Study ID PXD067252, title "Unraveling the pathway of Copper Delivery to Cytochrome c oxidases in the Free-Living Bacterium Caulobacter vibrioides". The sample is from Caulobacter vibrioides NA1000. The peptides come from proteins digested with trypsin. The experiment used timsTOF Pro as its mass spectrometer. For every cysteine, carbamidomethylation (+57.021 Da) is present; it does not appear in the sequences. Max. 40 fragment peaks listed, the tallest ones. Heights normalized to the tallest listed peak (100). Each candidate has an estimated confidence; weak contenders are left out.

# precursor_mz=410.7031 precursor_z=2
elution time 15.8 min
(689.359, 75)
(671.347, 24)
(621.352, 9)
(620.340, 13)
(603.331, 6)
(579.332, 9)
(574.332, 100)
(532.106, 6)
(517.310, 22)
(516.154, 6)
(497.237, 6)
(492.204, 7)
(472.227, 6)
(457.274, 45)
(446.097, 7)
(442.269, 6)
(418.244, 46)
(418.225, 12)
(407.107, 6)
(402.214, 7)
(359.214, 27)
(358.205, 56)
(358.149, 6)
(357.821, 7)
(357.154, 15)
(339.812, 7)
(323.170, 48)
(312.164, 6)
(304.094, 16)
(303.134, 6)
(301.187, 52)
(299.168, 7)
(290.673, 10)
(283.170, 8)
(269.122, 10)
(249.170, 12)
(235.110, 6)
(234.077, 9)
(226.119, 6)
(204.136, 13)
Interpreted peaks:
| m/z | ion |
|---|---|
| 418.244 | y4 |
| 517.310 | y5 +V |
| 574.332 | y6 +G |
| 689.359 | y7 +D |
| 304.094 | b3 +MDG |
| 671.347 | y7-H2O |
Proposed peptide: MDGVAATR, high, 99%
PTMs: none
Calculated monoisotopic mass: 819.3909 Da
Error: +0.9 ppm
Intensity explained: 38%
Bond coverage: 4 of 7
Neutral mass: 819.392 Da
Order not fixed by the main ion series: A5-R8